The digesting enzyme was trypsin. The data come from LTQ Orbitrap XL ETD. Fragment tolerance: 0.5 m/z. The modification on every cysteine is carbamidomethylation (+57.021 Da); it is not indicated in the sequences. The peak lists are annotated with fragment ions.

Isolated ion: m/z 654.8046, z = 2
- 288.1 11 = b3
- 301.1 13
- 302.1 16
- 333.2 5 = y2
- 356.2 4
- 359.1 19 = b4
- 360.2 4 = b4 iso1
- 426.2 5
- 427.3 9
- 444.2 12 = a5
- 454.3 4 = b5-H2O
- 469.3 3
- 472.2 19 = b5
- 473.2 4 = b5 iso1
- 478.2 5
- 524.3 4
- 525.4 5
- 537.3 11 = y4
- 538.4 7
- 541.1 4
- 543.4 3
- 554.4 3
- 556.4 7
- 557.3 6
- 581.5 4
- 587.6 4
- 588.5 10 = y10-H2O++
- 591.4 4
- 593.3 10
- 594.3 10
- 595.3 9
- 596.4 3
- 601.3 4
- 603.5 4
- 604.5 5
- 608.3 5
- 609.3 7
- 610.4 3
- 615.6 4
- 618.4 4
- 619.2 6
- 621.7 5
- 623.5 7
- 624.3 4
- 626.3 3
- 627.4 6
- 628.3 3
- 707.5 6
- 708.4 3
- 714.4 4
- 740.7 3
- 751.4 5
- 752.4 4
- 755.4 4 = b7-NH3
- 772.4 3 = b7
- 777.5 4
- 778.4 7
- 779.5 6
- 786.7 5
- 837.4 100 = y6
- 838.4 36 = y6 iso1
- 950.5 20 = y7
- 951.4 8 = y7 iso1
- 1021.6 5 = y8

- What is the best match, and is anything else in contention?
    DGDAIWNGFWK (0.98)

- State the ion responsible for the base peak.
  Ion: y6. m/z: 837.4. Corresponds to the last 6 residues (WNGFWK), charge 1+.

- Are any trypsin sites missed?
  Count: 0.

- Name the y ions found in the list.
  y2, y4, y6, y7 and y8.

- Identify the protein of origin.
  Calpain-like cysteine peptidase (TCDM_09423, V5BEL3), residues 449 to 459.